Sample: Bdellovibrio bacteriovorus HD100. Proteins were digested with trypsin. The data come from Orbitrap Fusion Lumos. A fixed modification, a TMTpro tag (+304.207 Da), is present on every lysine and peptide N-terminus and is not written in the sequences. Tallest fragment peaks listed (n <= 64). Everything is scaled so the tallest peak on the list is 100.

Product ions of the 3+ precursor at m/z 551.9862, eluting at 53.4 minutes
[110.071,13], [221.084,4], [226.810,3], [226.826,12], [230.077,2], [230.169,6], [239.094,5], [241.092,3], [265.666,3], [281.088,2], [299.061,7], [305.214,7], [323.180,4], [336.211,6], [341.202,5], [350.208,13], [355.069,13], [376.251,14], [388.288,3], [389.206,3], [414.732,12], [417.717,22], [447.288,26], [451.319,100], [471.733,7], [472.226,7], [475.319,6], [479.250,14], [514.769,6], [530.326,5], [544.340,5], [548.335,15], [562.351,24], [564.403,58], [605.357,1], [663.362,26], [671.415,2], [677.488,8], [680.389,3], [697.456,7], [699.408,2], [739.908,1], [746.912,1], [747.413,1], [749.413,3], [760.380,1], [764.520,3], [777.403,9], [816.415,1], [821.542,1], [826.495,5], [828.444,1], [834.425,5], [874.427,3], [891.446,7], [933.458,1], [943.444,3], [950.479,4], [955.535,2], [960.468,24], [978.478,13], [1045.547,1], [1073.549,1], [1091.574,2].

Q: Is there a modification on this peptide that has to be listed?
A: Modifications to report: none.

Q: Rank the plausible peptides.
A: GLSHEEFVK
Estimated confidence: 0.99

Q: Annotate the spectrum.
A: y1 451.319, y3 697.456, y4 826.495, y5 955.535, b2 475.319, b3 562.351, b4 699.408, b4++ 350.208, b5 828.444, b5++ 414.732, b6++ 479.250, b3-H2O 544.340, b4-H2O++ 341.202, a4 671.415, imm(H) 110.071, cleaved tag 305.214